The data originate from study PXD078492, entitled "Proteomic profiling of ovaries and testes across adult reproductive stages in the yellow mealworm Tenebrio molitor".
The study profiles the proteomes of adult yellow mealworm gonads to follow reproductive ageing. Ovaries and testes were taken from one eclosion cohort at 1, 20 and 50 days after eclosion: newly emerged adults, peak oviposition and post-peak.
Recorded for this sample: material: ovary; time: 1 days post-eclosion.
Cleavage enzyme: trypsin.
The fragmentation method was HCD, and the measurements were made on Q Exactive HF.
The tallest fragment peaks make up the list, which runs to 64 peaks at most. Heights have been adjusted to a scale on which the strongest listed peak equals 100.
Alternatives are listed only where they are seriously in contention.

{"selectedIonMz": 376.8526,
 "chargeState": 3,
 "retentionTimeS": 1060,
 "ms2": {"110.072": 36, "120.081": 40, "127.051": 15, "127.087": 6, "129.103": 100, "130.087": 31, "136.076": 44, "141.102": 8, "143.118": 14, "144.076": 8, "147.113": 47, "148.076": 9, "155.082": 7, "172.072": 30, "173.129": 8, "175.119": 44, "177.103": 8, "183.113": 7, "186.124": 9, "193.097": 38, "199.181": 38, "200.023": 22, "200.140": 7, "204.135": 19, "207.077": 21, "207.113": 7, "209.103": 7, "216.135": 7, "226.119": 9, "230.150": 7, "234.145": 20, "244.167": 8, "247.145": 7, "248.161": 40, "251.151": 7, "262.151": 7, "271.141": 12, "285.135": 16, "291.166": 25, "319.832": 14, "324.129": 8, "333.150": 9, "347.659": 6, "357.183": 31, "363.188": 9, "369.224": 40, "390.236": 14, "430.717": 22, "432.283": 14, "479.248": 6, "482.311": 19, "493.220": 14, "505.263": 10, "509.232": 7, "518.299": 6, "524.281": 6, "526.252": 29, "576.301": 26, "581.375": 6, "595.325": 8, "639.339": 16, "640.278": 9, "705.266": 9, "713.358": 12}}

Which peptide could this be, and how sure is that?
NGPFHADVSGK
ID confidence: almost certain
Competing matches: none close

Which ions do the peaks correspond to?
y1-H2O 129.103, y1 147.113, immonium F 120.081, immonium H 110.072, y7++ 357.183, y1-NH3 130.087, b2 172.072, y6 576.301, y3 291.166, y8++ 430.717, y2 204.135, y9+++ 319.832, y4 390.236, y7 713.358, y5 505.263, y2-H2O 186.124, internal HAD 324.129, a2 144.076, y9++ 479.248